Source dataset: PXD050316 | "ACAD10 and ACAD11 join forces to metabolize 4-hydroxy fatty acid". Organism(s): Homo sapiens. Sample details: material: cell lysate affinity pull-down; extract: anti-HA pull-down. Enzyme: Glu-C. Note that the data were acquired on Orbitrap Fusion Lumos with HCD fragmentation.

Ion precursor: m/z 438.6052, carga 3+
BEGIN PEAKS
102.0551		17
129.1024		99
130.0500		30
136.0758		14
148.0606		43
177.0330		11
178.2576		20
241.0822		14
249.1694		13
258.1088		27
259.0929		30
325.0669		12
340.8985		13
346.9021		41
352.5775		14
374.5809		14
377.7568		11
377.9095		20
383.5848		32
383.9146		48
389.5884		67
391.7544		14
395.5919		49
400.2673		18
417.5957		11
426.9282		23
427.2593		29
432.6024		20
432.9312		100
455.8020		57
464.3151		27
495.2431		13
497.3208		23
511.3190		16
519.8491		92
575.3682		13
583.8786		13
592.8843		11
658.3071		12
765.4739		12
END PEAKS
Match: LRARLTAKKQE
Estimated confidence: 99%
Theoretical neutral mass: 1312.7939 Da; Precursor mass error: -0.1 ppm; Share of listed intensity explained: 42%; Observed mass: 1312.794 Da; Residues whose order the peaks leave open: L1-R4, L5-A7
Annotation: 432.9312 is precursor-NH3+++ | 519.8491 is b9++ | 455.8020 is b8++ | 148.0606 is y1 | 130.0500 is y1-H2O | 259.0929 is y2-NH3 | 258.1088 is y2-H2O | 432.6024 is precursor-H2O+++ | 102.0551 is immonium E | 391.7544 is b7++ | 575.3682 is b10-NH3++ | 249.1694 is b4++ | 583.8786 is b10++ | 765.4739 is b7-NH3